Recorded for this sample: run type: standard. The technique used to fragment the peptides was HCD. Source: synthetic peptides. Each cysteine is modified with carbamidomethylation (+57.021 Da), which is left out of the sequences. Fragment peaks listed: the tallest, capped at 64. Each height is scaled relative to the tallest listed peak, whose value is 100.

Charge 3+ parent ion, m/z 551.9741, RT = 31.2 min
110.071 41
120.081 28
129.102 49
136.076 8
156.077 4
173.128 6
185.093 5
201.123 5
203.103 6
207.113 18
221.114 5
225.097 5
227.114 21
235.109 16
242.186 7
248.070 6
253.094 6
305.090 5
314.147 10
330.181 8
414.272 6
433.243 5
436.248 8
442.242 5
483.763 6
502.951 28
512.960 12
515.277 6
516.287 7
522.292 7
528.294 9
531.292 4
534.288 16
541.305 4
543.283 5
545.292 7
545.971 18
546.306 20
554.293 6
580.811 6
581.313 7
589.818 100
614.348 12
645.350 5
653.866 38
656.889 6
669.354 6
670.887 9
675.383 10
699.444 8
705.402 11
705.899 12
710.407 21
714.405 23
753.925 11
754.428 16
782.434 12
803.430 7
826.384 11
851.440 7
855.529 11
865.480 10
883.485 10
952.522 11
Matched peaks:
227.114	y2
314.147	y3
589.818	y10(2+)
653.866	y11(2+)
436.248	y11(3+)
710.407	y12(2+)
753.925	y13(2+)
502.951	y13(3+)
235.109	b2
614.348	b10(2+)
670.887	b11(2+)
714.405	b12(2+)
580.811	y10-H2O(2+)
645.350	y11-NH3(2+)
330.181	b3-H2O
705.402	b12-H2O(2+)
705.899	b12-NH3(2+)
207.113	a2
545.971	precursor-H2O(3+)
173.128	SI-CO internal
201.123	SI internal
225.097	SH internal
242.186	IK internal
110.071	imm(H)
120.081	imm(F)
546.306	precursor-H2O(3+) 13C
581.313	y10-H2O(2+) 13C
754.428	y13(2+) 13C
First choice: FSIKPQRIEQISHA [0.99]
Modifications: none | Formula: C74H120N22O21 | Calculated monoisotopic mass: 1652.8998 Da | Error: +0.4 ppm | Explained intensity: 62% | Cleavages seen: 7 of 13 | Observed mass: 1652.900 Da | Residues whose order the peaks leave open: P5-Q10, H13-A14